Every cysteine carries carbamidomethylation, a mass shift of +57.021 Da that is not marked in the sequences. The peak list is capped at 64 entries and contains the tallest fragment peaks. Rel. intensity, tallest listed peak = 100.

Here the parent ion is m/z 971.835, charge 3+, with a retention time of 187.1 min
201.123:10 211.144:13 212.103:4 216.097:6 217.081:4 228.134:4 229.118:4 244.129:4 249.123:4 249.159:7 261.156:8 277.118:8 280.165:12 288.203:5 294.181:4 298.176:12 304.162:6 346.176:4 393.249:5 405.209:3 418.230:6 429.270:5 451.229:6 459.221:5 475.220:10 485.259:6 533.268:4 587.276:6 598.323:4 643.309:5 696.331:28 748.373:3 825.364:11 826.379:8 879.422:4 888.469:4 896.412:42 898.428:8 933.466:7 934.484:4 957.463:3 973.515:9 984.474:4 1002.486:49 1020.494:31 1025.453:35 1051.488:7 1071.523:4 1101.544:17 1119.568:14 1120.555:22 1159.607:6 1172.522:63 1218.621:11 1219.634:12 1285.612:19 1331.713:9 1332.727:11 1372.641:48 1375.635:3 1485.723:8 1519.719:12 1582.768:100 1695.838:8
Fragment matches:
internal IS 201.123
internal LP 211.144
internal ES 217.081
b3 244.129
internal TF 249.123
internal FE 277.118
internal PIS-H2O 280.165
internal PIS 298.176
y2 304.162
internal PTF 346.176
y3 405.209
internal PTFE 475.220
y4 533.268
y10 2+ 643.309
y5 696.331
y6 825.364
y7 896.412
b9 933.466
b10-H2O 1002.486
b10 1020.494
y8 1025.453
b11 1119.568
y19-NH3 2+ 1120.555
y9 1172.522
y10 1285.612
b13 1331.713
b13 isotope 1332.727
y11 1372.641
y12 1485.723
y13 1582.768
Candidate sequences:
1) VGSSKPTFESVVLPISLFEAEYQTER, probability 99%
Modifications: none
Molecular formula: C132H205N31O43
Theoretical neutral mass: 2912.4808 Da
Intensity explained: 74%
Backbone bonds with an ion: 16 of 25
Species: Schistosoma mansoni
Precursor neutral mass: 2912.483 Da
Order not fixed by the main ion series: V1-S3, S4-E9, V12-L13, E25-R26

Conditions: The sample derives from Schistosoma mansoni. Conditions of this sample: material: male head; time: adult, 45 days after mouse infection; sex: male. Proteins were proteolysed with trypsin.